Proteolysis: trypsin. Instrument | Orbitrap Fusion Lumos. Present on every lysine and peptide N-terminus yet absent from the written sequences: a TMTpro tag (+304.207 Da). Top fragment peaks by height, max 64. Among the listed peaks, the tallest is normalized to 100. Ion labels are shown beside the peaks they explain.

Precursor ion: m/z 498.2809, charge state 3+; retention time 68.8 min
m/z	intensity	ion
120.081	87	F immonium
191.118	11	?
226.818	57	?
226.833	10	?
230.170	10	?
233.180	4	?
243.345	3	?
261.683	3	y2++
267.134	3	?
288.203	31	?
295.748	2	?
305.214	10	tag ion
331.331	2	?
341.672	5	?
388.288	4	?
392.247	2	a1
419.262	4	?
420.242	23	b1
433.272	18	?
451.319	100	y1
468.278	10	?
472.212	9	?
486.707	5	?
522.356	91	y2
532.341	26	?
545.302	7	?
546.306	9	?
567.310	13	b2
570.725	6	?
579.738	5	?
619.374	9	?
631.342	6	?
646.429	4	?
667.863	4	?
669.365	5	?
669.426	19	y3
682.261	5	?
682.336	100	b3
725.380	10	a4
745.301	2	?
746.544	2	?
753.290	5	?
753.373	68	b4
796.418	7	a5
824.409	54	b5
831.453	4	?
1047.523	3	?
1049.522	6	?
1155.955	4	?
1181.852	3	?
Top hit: DFDAAFAK - 0.99
Precursor mass error: -0.7 ppm; Share of listed intensity explained: 66%; Backbone bonds with an ion: 7 of 7